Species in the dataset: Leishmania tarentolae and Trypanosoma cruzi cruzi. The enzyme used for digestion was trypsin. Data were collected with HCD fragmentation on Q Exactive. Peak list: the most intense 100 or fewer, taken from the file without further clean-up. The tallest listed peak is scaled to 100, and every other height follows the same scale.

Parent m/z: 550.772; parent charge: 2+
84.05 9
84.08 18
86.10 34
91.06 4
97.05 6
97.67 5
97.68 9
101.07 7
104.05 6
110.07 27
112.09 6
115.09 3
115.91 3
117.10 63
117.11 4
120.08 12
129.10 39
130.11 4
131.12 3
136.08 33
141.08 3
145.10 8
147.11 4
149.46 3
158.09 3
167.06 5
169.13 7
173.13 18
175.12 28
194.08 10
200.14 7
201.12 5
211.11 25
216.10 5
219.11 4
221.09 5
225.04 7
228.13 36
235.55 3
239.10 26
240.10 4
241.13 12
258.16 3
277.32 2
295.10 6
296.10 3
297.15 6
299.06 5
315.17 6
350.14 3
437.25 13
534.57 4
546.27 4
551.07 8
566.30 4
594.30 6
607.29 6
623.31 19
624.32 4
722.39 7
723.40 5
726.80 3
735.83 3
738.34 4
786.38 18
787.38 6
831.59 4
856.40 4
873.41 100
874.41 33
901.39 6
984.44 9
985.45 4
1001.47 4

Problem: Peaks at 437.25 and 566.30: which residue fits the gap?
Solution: The spacing comes out at 129.05. That corresponds to glutamate (E), residue mass 129.04.

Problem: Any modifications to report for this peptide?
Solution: No.

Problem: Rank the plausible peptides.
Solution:
#1 VQSYGEYVR (99%)

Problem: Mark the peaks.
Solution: 84.05 immonium E-H2O, 101.07 immonium Q, 112.09 immonium R-NH3, 136.08 immonium Y, 158.09 y1-NH3, 175.12 y1, 200.14 a2, 211.11 b2-NH3, 216.10 internal QS, 228.13 b2, 297.15 b3-H2O, 315.17 b3, 350.14 internal YGE, 437.25 y3, 566.30 y4, 623.31 y5, 624.32 y5+i, 786.38 y6, 787.38 y6+i, 873.41 y7, 874.41 y7+i, 984.44 y8-NH3, 985.45 y8-NH3+i, 1001.47 y8

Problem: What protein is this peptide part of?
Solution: TRUD domain-containing protein (LtaPh_1112700, A0A640KAZ6, Leishmania tarentolae), residues 135 to 143 (shared; other genes: 3).

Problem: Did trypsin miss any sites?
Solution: No site was missed.

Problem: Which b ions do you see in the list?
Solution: b2 and b3.